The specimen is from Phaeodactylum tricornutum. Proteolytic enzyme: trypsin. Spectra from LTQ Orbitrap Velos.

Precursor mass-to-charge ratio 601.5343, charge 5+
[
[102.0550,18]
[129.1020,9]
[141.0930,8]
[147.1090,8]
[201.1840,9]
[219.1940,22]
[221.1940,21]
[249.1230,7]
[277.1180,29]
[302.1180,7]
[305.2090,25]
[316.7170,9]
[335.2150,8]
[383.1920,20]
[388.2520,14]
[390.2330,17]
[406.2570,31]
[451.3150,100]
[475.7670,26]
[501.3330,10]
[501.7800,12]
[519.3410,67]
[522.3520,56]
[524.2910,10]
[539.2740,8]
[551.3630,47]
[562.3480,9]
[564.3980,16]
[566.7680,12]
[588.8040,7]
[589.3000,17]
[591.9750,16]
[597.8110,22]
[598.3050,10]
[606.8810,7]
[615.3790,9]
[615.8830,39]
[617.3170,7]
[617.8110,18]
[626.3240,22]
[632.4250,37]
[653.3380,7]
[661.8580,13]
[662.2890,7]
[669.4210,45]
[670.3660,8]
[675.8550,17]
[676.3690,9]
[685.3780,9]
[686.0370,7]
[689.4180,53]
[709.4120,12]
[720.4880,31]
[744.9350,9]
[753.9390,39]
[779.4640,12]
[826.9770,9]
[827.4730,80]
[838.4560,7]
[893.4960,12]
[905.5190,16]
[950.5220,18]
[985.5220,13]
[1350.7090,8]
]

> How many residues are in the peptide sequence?
The peptide is 18 residues long.

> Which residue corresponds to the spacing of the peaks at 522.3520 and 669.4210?
It works out to 147.0690, which fits phenylalanine (F) (residue mass 147.0684).

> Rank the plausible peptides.
[iTRAQ8plex]-TIIM[Oxidation]NGPM[Oxidation]GVFEFEK[iTRAQ8plex]FAK[iTRAQ8plex]
Conf.: high

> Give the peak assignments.
451.32 (y1+) | 522.35 (y2+) | 669.42 (y3+) | 335.22 (y3++) | 551.36 (y4++) | 615.88 (y5++) | 689.42 (y6++) | 753.94 (y7++) | 827.47 (y8++) | 905.52 (y10++) | 685.38 (y12+++) | 406.26 (b1+) | 519.34 (b2+) | 632.43 (b3+) | 779.46 (b4+) | 893.50 (b5+) | 950.52 (b6+) | 1350.71 (b10+) | 606.88 (y5-H2O++) | 744.94 (y7-H2O++) | 501.33 (b2-H2O+) | 249.12 (internal FE-CO) | 277.12 (internal FE) | 302.12 (internal GPM[Oxidation]) | 562.35 (internal EK[iTRAQ8plex]) | 709.41 (internal FEK[iTRAQ8plex]) | 838.46 (internal EFEK[iTRAQ8plex]) | 102.06 (immonium E) | 305.21 (cleaved tag)

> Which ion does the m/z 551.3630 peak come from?
Ion y4++ is the peak at m/z 551.3630: the last 4 residues (KFAK), charge 2+.

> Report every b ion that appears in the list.
b1, b2, b3, b4, b5, b6 and b10.

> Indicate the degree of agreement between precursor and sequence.
Against the calculated m/z of 601.5348, the error is -0.9 ppm.

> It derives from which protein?
Phosphoglycerate kinase (PGK1, Q9M7P7), residues 356 to 373.